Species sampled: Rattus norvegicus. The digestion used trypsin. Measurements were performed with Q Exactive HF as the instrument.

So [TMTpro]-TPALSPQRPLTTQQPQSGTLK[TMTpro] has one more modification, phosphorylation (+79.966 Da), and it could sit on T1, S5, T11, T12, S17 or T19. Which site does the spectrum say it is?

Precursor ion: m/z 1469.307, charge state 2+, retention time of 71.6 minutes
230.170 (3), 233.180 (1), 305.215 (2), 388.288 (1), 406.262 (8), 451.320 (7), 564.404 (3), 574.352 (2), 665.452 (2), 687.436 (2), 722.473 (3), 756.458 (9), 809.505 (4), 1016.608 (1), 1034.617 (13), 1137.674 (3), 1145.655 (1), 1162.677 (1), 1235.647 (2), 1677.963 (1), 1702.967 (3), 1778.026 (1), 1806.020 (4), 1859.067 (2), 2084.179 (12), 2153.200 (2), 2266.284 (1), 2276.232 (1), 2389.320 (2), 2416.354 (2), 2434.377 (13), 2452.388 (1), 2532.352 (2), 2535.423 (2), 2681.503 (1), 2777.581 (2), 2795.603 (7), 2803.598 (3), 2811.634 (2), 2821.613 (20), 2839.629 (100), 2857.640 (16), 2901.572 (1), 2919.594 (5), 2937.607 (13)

Supporting ion data: b1 at 406.262, b3 at 574.352 and y20 at 2532.352. Fit: S5, not T1. The modification must be on S5, not on T11, to fit y13 at 1702.967, y14 at 1859.067 and y16 at 2084.179. Placement on S5 fits y13 at 1702.967, y14 at 1859.067 and y16 at 2084.179; placement on T12 does not. Site = S5; peptide = [TMTpro]-TPALS[Phospho]PQRPLTTQQPQSGTLK[TMTpro].

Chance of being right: 99%
Matched peaks:
* 305.215 = intact tag
* 406.262 = b1
* 451.320 = y1
* 564.404 = y2
* 574.352 = b3
* 665.452 = y3
* 687.436 = b4
* 722.473 = y4
* 756.458 = b5-H3PO4
* 809.505 = y5
* 1016.608 = y7-H2O
* 1034.617 = y7
* 1137.674 = b8-H3PO4
* 1145.655 = y8-NH3
* 1162.677 = y8
* 1235.647 = b8
* 1677.963 = b13-H3PO4
* 1702.967 = y13
* 1806.020 = b14-H3PO4
* 1859.067 = y14
* 2084.179 = y16
* 2153.200 = y17-H3PO4
* 2266.284 = y18-H3PO4
* 2276.232 = b19-H3PO4
* 2389.320 = b20-H3PO4
* 2434.377 = y20-H3PO4
* 2532.352 = y20
* 2937.607 = prec